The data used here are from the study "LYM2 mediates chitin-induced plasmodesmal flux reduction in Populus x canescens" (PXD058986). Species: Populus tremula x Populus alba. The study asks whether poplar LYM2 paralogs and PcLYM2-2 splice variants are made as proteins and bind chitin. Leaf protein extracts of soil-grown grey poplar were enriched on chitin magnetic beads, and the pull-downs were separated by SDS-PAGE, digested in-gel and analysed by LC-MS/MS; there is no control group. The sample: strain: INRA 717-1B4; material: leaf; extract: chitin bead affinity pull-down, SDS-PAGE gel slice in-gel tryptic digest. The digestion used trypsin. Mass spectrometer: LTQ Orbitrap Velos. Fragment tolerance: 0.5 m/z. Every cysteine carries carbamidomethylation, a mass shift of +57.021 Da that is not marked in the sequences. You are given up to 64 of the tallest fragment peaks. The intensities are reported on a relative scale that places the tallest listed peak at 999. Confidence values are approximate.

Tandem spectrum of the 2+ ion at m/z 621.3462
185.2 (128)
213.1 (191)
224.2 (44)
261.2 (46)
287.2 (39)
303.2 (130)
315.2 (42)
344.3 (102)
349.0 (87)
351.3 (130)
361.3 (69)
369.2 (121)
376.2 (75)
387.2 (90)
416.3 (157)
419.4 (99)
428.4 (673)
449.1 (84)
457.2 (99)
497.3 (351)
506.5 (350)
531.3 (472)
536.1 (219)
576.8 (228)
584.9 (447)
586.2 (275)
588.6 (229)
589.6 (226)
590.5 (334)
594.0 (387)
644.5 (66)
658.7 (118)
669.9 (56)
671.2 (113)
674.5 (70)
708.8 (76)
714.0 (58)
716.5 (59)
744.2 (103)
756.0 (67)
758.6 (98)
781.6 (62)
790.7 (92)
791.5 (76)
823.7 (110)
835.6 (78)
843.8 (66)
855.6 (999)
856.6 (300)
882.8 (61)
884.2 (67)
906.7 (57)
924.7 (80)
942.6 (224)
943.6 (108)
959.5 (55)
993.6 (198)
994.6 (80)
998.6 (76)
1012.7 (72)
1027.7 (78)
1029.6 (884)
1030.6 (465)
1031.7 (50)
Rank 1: VLSSPNLDIQR (very strong, 99%)
Theoretical neutral mass: 1240.6776 Da | Precursor mass error: +0.2 ppm | Share of listed intensity explained: 51% | Bond coverage: 8 of 10 | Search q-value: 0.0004 | Source protein: Uncharacterized protein (D5086_031401, A0ACC4AIJ5) | Order not shown by the fragments: V1-L2, Q10-R11
Ions assigned: 303.2 y2; 416.3 y3; 531.3 y4; 644.5 y5; 758.6 y6; 855.6 y7; 428.4 y7²⁺; 942.6 y8; 1029.6 y9; 213.1 b2; 387.2 b4; 419.4 y7-H2O²⁺; 924.7 y8-H2O; 506.5 y9-H2O²⁺; 369.2 b4-H2O; 185.2 a2; 856.6 y7 13C; 943.6 y8 13C; 1030.6 y9 13C